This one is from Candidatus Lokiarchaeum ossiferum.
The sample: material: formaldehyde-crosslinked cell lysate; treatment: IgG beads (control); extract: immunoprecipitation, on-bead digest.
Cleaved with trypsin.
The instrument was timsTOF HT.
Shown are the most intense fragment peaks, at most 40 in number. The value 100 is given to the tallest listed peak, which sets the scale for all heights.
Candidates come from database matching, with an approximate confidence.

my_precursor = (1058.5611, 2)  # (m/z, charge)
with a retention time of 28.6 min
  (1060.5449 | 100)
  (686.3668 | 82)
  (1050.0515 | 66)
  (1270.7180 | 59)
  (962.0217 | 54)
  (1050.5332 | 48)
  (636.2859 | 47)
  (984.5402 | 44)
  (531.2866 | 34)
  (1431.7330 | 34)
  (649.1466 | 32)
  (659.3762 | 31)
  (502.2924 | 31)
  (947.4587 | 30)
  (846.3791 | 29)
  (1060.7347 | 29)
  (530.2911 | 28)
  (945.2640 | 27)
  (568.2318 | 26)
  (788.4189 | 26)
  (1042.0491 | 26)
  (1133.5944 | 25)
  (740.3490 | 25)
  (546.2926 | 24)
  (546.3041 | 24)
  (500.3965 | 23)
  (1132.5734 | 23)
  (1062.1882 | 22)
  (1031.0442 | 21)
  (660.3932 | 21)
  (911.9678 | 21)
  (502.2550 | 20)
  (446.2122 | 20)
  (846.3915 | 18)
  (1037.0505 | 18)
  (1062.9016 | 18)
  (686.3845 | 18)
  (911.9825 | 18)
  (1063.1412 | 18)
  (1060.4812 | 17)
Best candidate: GHVVHGVC(cam)TGKPVEIGGSLGR
Certainty: 90%
Modifications: carbamidomethylation on C8
Error: +3.3 ppm
Source protein: Glutamate dehydrogenase (NEF87_004432, A0ABY6HZ48)
Residues the ladder does not order: G1-V3, V4-H5, G6-V7, G10-K11, P12-V13, G16-R21
Interpreted peaks:
ion	m/z
b_7	686.3668
parent-NH3(2+)	1050.0515
y_13	1270.7180
y_10	984.5402
y_7	659.3762
b_9	947.4587
b_5	530.2911
y_8	788.4189
y_6	546.3041
b_11	1132.5734
b_8	846.3915
y_18(2+)	911.9825